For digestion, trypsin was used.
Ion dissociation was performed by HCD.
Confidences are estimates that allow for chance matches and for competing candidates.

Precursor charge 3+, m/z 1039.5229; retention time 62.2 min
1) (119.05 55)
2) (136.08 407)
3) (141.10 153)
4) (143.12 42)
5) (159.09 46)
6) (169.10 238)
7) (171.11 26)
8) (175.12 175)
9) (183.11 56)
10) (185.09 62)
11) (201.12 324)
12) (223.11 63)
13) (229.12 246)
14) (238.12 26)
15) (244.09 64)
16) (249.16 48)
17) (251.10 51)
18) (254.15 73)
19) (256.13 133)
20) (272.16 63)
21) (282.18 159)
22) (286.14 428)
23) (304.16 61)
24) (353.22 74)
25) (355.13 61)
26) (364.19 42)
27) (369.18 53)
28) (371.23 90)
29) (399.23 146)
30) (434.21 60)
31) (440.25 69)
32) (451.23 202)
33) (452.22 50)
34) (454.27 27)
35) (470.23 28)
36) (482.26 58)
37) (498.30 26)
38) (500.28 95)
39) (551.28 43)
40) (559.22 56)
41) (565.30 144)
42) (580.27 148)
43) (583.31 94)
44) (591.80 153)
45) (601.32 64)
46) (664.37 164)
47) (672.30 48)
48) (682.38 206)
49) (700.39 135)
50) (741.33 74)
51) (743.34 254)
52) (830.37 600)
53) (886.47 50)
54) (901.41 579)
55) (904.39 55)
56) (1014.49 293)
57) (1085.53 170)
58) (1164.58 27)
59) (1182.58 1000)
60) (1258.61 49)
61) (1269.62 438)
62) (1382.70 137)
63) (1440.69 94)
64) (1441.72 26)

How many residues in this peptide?
27 residues long.

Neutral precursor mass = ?
Multiplying (m/z − 1.00728) by 3 gives a neutral mass of 3115.547 Da.

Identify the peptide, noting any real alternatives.
DLGLTTVWEDQLSYLLSPALASYEFER (high, 99%)

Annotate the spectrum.
mz,ion
136.08,immonium Y
141.10,internal PA-CO
143.12,internal LG-CO
159.09,immonium W
169.10,internal PA
171.11,internal LG
175.12,y1
185.09,internal SP
201.12,a2
223.11,internal SY-CO
229.12,b2
238.12,internal SPA-H2O
244.09,internal DQ
251.10,internal SY
254.15,internal GLT-H2O
256.13,internal SPA
272.16,internal GLT
282.18,internal PAL
286.14,b3
304.16,y2
353.22,internal PALA
364.19,internal LSY
371.23,a4
399.23,b4
434.21,y3-NH3
440.25,internal PALAS
451.23,y3
482.26,b5-H2O
500.28,b5
559.22,internal WEDQ
580.27,y4
583.31,b6-H2O
591.80,y10 2+
601.32,b6
682.38,b7-H2O
700.39,b7
743.34,y5
830.37,y6
886.47,b8
901.41,y7
1014.49,y8
1085.53,y9
1164.58,y10-H2O
1182.58,y10
1258.61,b11
1269.62,y11
1382.70,y12

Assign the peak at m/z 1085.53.
The ion y9 accounts for m/z 1085.53: the last 9 residues (ALASYEFER), charge 1+.

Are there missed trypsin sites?
No missed cleavages.

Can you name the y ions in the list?
y1, y2, y3, y4, y5, y6, y7, y8, y9, y10, y11 and y12.

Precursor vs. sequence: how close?
The calculated m/z equals 1039.5203; accordingly, the error equals +2.5 ppm.